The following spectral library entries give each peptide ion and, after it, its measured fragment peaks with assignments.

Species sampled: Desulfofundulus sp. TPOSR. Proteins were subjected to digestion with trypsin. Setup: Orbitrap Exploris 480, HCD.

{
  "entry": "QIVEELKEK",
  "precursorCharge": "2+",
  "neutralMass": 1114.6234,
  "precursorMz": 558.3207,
  "mz_values": [101.0714, 102.0554, 129.0665, 129.1027, 130.0869, 147.1134, 169.1344, 175.1081, 196.1451, 197.1290, 201.1233, 214.1558, 224.1405, 225.1243, 229.1189, 240.1358, 242.1513, 242.1877, 258.1458, 259.0935, 276.1560, 296.1995, 323.2105, 324.1922, 341.2196, 352.7138, 353.2221, 358.1609, 371.2312, 379.2079, 386.2437, 388.2141, 404.2519, 437.7490, 452.2518, 453.2378, 467.2563, 471.2504, 476.2653, 517.3358, 540.3109, 541.2967, 549.3159, 581.2971, 582.2837, 611.3064, 628.3712, 629.3204, 646.3789, 687.3986, 694.3788, 710.3766, 728.3857, 757.4152, 775.4216, 822.4661, 828.4803, 856.4835, 874.4916, 941.5697, 951.5220, 952.5043, 969.5289, 987.5781],
  "intensity_values": [4, 3, 4, 17, 3, 10, 3, 2, 15, 21, 2, 44, 11, 4, 8, 3, 14, 3, 7, 4, 8, 3, 5, 8, 2, 3, 2, 6, 2, 5, 3, 3, 13, 15, 2, 4, 3, 4, 4, 16, 11, 2, 100, 8, 4, 2, 3, 3, 21, 2, 7, 2, 6, 11, 48, 5, 5, 3, 74, 3, 3, 3, 2, 6],
  "ann": ["a1", "imm E", "", "y1-H2O", "y1-NH3", "y1", "", "", "", "", "internal-VE-CO", "a2", "b2-H2O", "b2-NH3", "internal-VE", "", "b2", "internal-LK", "y2-H2O", "internal-EE", "y2", "", "b3-H2O", "b3-NH3", "b3", "", "internal-ELK-H2O", "internal-VEE", "internal-ELK", "y6-H2O²⁺", "y3-H2O", "y6²⁺", "y3", "y7²⁺", "b4-H2O", "b4-NH3", "", "internal-IVEE", "b8-H2O²⁺", "y4", "", "", "prec-H2O²⁺", "b5-H2O", "b5-NH3", "", "y5-H2O", "", "y5", "", "b6-H2O", "", "", "y6-H2O", "y6", "", "", "y7-H2O", "y7", "", "b8-H2O", "b8-NH3", "b8", "y8"]
}
Estimated confidence: high

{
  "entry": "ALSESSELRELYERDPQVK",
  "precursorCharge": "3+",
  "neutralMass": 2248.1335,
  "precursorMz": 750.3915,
  "mz_values": [101.0711, 104.0533, 114.7833, 120.0817, 129.1029, 130.0862, 136.0760, 141.1028, 144.4770, 147.1129, 157.1343, 175.1200, 183.1490, 185.1295, 226.1203, 231.3313, 238.5237, 246.1835, 265.1200, 272.1627, 288.2046, 306.2800, 313.4519, 343.1637, 438.2464, 471.2958, 574.3057, 619.7990, 636.3488, 689.0203, 715.3855, 726.7173, 727.3954, 728.3975, 740.8838, 741.8870, 744.3978, 744.7228, 773.4171, 794.4065, 797.8819, 798.3724, 854.4370, 881.4550, 889.9373, 895.9828, 910.4159, 924.9771, 968.9828, 971.4613, 978.4503, 980.9999, 989.5078, 990.0027, 991.4741, 1002.5018, 1019.5298, 1024.0260, 1024.5204, 1033.0190, 1033.9888, 1038.0155, 1052.0291, 1090.0745],
  "intensity_values": [4, 5, 5, 9, 21, 6, 9, 4, 4, 12, 59, 10, 5, 27, 6, 4, 4, 8, 7, 7, 4, 4, 4, 4, 5, 40, 5, 6, 5, 12, 5, 8, 7, 11, 7, 7, 6, 11, 4, 5, 9, 9, 5, 11, 67, 5, 5, 23, 7, 5, 5, 7, 16, 21, 7, 15, 6, 6, 12, 100, 26, 6, 9, 9],
  "ann": ["imm Q", "", "", "", "y1-H2O", "y1-NH3", "imm Y", "", "", "y1", "a2", "", "", "b2", "internal-PQ", "", "", "y2", "", "b3", "", "", "", "", "", "y4", "y9²⁺", "", "", "y17³⁺", "", "", "", "", "", "", "prec-H2O³⁺", "prec-NH3³⁺", "y12²⁺", "", "", "", "y7-NH3", "y14²⁺", "b15²⁺", "", "", "y15²⁺", "", "", "", "y16-NH3²⁺", "y16²⁺", "y16²⁺ isotope", "", "b17²⁺", "", "y17-H2O²⁺", "y17-NH3²⁺", "y17²⁺", "", "", "b18²⁺", ""]
}
Estimated confidence: high

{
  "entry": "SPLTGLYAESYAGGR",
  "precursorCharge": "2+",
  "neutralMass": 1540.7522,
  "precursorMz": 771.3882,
  "mz_values": [120.0815, 129.1026, 130.4046, 136.0764, 157.0977, 175.1198, 183.1508, 185.0928, 185.1662, 187.1454, 197.1300, 211.1454, 213.1612, 215.1395, 244.1666, 256.1328, 256.1667, 258.1461, 270.1841, 280.1679, 298.1771, 312.1936, 327.1669, 339.2054, 341.2560, 353.2205, 359.1952, 369.2525, 371.2311, 381.2159, 399.2245, 437.2533, 456.2491, 470.2978, 528.2252, 541.3339, 551.3176, 558.2984, 559.3037, 565.3119, 569.3287, 610.2878, 728.3745, 739.3402, 753.3760, 762.3748, 762.8890, 778.8775, 810.3796, 815.4081, 893.4344, 928.4920, 948.4440, 973.4424, 985.5143, 1072.5461, 1086.5237, 1143.5481, 1155.5938, 1173.5950, 1244.5975, 1286.6820, 1357.6865, 1442.7578],
  "intensity_values": [3, 8, 3, 6, 16, 12, 4, 13, 7, 5, 3, 14, 3, 8, 3, 3, 43, 3, 5, 4, 7, 4, 3, 4, 11, 3, 4, 3, 4, 3, 5, 4, 5, 3, 5, 4, 3, 3, 6, 5, 5, 6, 11, 8, 4, 9, 5, 3, 19, 38, 3, 14, 5, 30, 43, 62, 9, 29, 5, 100, 27, 24, 9, 3],
  "ann": ["", "", "", "imm Y", "a2", "y1", "", "b2", "", "", "", "", "", "", "", "", "", "", "a3", "b3-H2O", "b3", "internal-PLT", "", "", "", "", "", "", "a4", "b4-H2O", "b4", "", "b5", "", "", "a6", "b6-H2O", "", "", "", "b6", "", "", "y7", "", "prec-H2O²⁺", "", "", "y8", "", "", "", "", "y9", "", "", "y10", "y11", "", "", "y12", "", "y13", ""]
}
Estimated confidence: high

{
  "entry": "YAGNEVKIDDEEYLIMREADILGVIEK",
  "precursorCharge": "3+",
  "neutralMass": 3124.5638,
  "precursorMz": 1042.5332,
  "mz_values": [115.8308, 115.8413, 115.8673, 115.8785, 115.9045, 115.9157, 115.9525, 129.1023, 136.0767, 147.1128, 207.1128, 235.1109, 258.1467, 276.1566, 301.1146, 389.2408, 406.1752, 518.1859, 535.2133, 545.3314, 606.2946, 617.2636, 634.2865, 658.4174, 762.3770, 771.5017, 865.1226, 875.4680, 882.4985, 945.8257, 964.4905, 964.8374, 988.1931, 988.5107, 991.5093, 1011.0447, 1036.5659, 1036.9036, 1037.1974, 1068.5477, 1126.0732, 1126.5701, 1178.0494, 1178.5496, 1182.6119, 1183.1129, 1234.6011, 1246.6583, 1291.1344, 1296.2013, 1311.6290, 1319.6442, 1320.1509, 1321.1271, 1355.1780, 1360.7043, 1361.1880, 1369.1835, 1425.7659, 1426.2258, 1427.1694, 1446.7405, 1490.2522, 1499.7148],
  "intensity_values": [13, 21, 14, 53, 12, 42, 17, 45, 23, 37, 14, 15, 31, 70, 19, 54, 15, 18, 36, 32, 16, 14, 34, 19, 13, 57, 12, 28, 12, 15, 37, 87, 21, 45, 14, 17, 15, 70, 84, 30, 48, 77, 54, 90, 63, 100, 42, 69, 23, 46, 11, 49, 94, 15, 16, 19, 21, 59, 18, 38, 11, 15, 17, 13],
  "ann": ["", "", "", "", "", "", "", "y1-H2O", "imm Y", "y1", "a2", "b2", "y2-H2O", "y2", "internal-GNE", "y3", "b4", "b5-NH3", "b5", "y5", "a6", "b6-NH3", "b6", "y6", "b7", "y7", "", "b8", "", "", "", "", "", "", "", "y17²⁺", "", "", "", "y18²⁺", "y19²⁺", "y19²⁺ isotope", "b20²⁺", "b20²⁺ isotope", "y20²⁺", "y20²⁺ isotope", "b21²⁺", "y21²⁺", "b22²⁺", "y22²⁺", "", "b23²⁺", "b23²⁺ isotope", "", "", "y23²⁺", "", "b24²⁺", "", "", "", "", "b26²⁺", ""]
}
Estimated confidence: high

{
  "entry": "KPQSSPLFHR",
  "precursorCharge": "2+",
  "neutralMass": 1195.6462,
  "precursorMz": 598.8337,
  "mz_values": [101.1078, 104.0174, 110.0722, 115.0867, 126.9502, 129.1026, 144.0814, 147.1127, 169.0986, 171.0923, 175.1195, 186.1244, 214.1191, 226.1208, 226.1566, 267.1142, 291.9657, 336.2047, 337.1948, 354.2179, 401.2182, 402.2167, 451.7458, 477.2579, 492.2636, 498.3063, 517.2663, 520.2630, 526.2812, 528.2801, 534.7845, 546.7957, 581.3230, 581.8112, 582.3224, 589.8234, 590.3228, 636.3892, 669.3939, 670.3854, 756.4267, 757.4204, 765.4348, 843.4515, 869.4895, 873.4504, 902.5023, 903.4902, 965.4992, 966.5176, 971.5135, 982.5301, 983.5281, 1068.5657, 1077.4208, 1092.5905],
  "intensity_values": [10, 13, 17, 5, 5, 32, 12, 6, 9, 5, 31, 71, 24, 19, 13, 7, 5, 12, 6, 10, 11, 6, 24, 7, 8, 100, 7, 7, 6, 10, 59, 10, 6, 8, 9, 27, 48, 9, 26, 11, 14, 12, 16, 50, 11, 12, 6, 10, 7, 10, 30, 18, 52, 58, 9, 7],
  "ann": ["a1", "", "imm H", "", "", "", "", "", "", "", "y1", "", "", "internal-PQ", "b2", "", "", "b3-H2O", "b3-NH3", "b3", "", "", "", "y8-H2O²⁺", "", "", "", "", "y9-NH3²⁺", "b5", "y9²⁺", "", "", "", "", "prec-H2O²⁺", "prec-NH3²⁺", "", "y5", "", "y6", "", "", "y7", "", "", "", "", "", "", "y8", "", "", "y9", "", ""]
}
Estimated confidence: high